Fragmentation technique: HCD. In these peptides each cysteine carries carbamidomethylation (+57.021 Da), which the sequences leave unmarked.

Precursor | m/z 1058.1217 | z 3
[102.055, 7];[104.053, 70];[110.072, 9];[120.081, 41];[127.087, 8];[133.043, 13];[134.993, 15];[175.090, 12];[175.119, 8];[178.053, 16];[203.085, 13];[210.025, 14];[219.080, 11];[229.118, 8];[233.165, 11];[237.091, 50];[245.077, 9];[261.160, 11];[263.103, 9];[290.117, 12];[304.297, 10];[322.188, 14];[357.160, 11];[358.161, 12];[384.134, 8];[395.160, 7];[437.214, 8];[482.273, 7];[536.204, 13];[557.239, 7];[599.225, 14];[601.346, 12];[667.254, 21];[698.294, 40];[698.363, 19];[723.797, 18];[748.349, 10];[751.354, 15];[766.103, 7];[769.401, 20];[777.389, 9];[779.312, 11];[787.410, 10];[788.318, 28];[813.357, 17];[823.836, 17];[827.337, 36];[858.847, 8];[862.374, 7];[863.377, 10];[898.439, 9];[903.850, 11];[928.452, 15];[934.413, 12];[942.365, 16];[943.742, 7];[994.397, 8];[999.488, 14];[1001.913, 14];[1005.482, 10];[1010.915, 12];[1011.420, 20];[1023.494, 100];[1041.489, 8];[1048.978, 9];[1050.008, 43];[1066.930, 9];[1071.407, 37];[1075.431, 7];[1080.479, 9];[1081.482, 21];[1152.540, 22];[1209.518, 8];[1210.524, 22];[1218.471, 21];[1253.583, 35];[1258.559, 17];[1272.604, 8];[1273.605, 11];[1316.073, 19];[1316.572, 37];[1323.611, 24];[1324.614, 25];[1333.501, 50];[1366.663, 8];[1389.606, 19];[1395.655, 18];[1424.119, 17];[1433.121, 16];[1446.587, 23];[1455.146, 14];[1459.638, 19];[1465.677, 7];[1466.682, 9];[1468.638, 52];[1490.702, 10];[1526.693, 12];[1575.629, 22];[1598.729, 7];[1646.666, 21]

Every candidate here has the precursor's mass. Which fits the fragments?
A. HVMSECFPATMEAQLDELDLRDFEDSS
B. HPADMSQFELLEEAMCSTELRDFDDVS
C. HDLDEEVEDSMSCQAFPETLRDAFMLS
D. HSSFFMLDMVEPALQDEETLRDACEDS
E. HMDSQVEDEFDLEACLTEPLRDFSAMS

The answer is E.

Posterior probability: 99%
Marked peaks: imm(E) (102.055), imm(M) (104.053), imm(H) (110.072), imm(F) (120.081), imm(C(cam)) (133.043), int(AM-28) (175.090), int(AM) (203.085), y2-18 (219.080), int(VE) (229.118), y2 (237.091), int(ED) (245.077), int(FD) (263.103), y3-18 (290.117), int(DLE) (358.161), b3 (384.134), y4 (395.160), int(PLRD) (482.273), b9^2 (536.204), b5 (599.225), b11^2 (667.254), b6 (698.294), b12^2 (723.797), b13-18^2 (779.312), b13^2 (788.318), y7 (813.357), b14^2 (823.836), b7 (827.337), b15^2 (903.850), b8 (942.365), b17-18^2 (1001.913), y9-18 (1005.482), b17^2 (1010.915), b17^2 M+1 (1011.420), y9 (1023.494), b18-17^2 (1066.930), b9 (1071.407), b18^2 (1075.431), y10 (1152.540), b10 (1218.471), y11 (1253.583), b21^2 (1258.559), b22^2 (1316.073), b22^2 M+1 (1316.572), b11 (1333.501), y12 (1366.663), b23^2 (1389.606), b24-18^2 (1424.119), b24^2 (1433.121), b12 (1446.587), b25-18^2 (1459.638), b25^2 (1468.638), y13 (1526.693), b13 (1575.629), b14 (1646.666)